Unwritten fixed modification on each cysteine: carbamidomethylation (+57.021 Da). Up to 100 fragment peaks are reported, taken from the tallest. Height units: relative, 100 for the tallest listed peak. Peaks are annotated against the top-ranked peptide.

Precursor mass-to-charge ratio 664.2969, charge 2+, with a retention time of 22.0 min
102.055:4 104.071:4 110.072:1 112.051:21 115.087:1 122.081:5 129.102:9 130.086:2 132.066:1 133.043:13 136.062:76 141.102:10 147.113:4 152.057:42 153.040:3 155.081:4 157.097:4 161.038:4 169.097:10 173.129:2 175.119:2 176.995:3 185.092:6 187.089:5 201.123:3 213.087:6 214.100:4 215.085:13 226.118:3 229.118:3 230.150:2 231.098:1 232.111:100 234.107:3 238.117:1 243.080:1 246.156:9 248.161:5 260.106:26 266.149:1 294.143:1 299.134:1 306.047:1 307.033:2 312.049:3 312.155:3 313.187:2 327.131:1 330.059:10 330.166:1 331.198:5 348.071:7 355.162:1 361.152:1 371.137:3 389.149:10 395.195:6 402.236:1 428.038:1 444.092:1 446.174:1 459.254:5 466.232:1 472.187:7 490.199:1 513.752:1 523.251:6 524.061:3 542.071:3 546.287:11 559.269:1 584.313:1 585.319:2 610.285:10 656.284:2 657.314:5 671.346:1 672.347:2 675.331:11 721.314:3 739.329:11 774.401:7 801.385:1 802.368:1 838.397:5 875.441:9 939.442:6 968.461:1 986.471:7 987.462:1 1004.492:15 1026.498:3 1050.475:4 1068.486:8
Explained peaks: {"102.055": "E immonium", "129.102": "y1-H2O", "130.086": "y1-NH3", "133.043": "a1", "147.113": "y1", "230.150": "y2-H2O", "232.111": "a2", "248.161": "y2", "260.106": "b2", "312.155": "int VET-H2O", "330.166": "int VET", "331.198": "y3-CH4SO", "361.152": "a3", "371.137": "b3-H2O", "389.149": "b3", "395.195": "y3", "402.236": "y4-CH4SO", "459.254": "y5-CH4SO", "466.232": "y4", "472.187": "b4-H2O", "490.199": "b4", "523.251": "y5", "546.287": "y6-CH4SO", "610.285": "y6", "675.331": "y7-CH4SO", "721.314": "y7-H2O", "739.329": "y7", "774.401": "y8-CH4SO", "838.397": "y8", "875.441": "y9-CH4SO", "939.442": "y9", "1004.492": "y10-CH4SO", "1050.475": "y10-H2O", "1068.486": "y10"}
Possible identities:
1. CVETVESGAM[Oxidation]TK	0.99
Molecular formula: C52H90N14O22S2
Theoretical neutral mass: 1326.5796 Da
Mass error: -0.2 ppm
Bonds covered: 10 of 11
Source protein: Isocitrate dehydrogenase [NADP], mitochondrial (IDH2, P48735)
Measured neutral mass: 1326.579 Da
Order taken from the database: C1-V2

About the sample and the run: In terms of species, the sample is from Homo sapiens. Sample details: material: primary macrophages; treatment: uninfected; time: 6 h; extract: phosphopeptide enrichment (iron affinity); method: Q Exactive positive DDA top10 HCD, 110 min gradient. Fragmentation technique: HCD.